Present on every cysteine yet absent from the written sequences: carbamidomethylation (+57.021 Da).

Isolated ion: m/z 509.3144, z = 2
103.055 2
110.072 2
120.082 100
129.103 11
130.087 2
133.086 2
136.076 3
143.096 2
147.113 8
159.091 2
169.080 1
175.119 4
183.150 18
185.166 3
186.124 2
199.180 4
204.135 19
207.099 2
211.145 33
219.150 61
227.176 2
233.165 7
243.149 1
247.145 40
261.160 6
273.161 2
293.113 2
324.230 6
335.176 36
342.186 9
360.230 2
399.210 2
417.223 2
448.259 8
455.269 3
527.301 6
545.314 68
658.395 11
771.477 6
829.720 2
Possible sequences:
  VFLLPLMGK 0.99
Modified residues: none
Chemical formula: C50H84N10O10S
Theoretical neutral mass: 1016.6093 Da
Bonds covered: 7 of 8
Order not fixed by the main ion series: V1-F2
Peaks accounted for:
mz,ion
120.082,Imm-F
129.103,y1-H2O
130.087,y1-NH3
147.113,y1
183.150,internal LP-CO
186.124,y2-H2O
199.180,internal LL-CO
204.135,y2
211.145,internal LP
219.150,a2
227.176,internal LL
233.165,internal FL-CO
247.145,b2
261.160,internal FL
273.161,y5++
324.230,internal LLP
335.176,y3
342.186,internal PLM
360.230,b3
399.210,internal PLMG
448.259,y4
455.269,internal LPLM
545.314,y5
658.395,y6
771.477,y7

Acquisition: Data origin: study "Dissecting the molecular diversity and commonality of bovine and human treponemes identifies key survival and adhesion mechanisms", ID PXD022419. Conditions of this sample: material: cell pellet. Proteins were subjected to digestion with trypsin. The mass spectrometer was Q Exactive.